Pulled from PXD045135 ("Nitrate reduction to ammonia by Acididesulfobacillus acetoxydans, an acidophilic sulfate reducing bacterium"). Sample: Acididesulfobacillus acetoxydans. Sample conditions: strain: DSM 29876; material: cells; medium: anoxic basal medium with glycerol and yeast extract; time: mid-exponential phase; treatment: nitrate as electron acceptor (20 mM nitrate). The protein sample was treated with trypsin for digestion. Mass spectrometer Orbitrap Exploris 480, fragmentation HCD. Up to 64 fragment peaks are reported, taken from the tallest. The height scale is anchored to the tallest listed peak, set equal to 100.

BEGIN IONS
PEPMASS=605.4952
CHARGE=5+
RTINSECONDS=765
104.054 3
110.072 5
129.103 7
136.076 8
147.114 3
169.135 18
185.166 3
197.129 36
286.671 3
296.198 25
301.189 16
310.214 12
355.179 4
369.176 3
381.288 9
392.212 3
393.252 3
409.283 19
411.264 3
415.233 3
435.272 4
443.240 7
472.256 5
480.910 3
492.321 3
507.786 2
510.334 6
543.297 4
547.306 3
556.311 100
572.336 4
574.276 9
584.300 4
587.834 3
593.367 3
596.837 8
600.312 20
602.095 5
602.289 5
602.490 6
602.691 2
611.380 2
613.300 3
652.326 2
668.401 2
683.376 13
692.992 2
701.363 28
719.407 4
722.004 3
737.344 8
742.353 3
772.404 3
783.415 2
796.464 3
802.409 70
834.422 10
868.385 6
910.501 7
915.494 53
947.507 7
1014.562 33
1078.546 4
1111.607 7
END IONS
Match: RAGSAPKDQAQDQETHGGATSSAAEHFLR (90%)
Chemical formula: C124H195N43O46
Monoisotopic mass: 3022.4241 Da
Share of listed intensity explained: 15%
Bond coverage: 10 of 28
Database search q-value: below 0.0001
Protein: YvlB/LiaX N-terminal domain-containing protein (DEACI_0703, A0A8S0WLK9)
Protein positions: 45-73
Species: Acididesulfobacillus acetoxydans
Neutral mass: 3022.440 Da
Annotation: y5+ at 701.363 | y5-H2O+ at 683.376 | b16+++ at 574.276 | b5+ at 443.240 | precursor-NH3^5 at 602.095 | Imm-H at 110.072 | b4-NH3+ at 355.179 | y4+ at 572.336 | y3+ at 435.272 | y4++ at 286.671 | b12++ at 613.300 | y6+ at 772.404 | y14+++ at 480.910 | b8++ at 392.212 | y13++ at 652.326 | b8+ at 783.415 | b7+ at 668.401
Likely also present: VPVITTGAGNPGK [z=2] - y1+ at 147.114 | b2+ at 197.129 | b3+ at 296.198 | y3+ at 301.189 | b4+ at 409.283 | y4+ at 415.233 | y5+ at 472.256 | b5+ at 510.334 | y7+ at 600.312 | b6+ at 611.380 | b9+ at 796.464 | y9+ at 802.409 | b10+ at 910.501 | y10+ at 915.494 | y11+ at 1014.562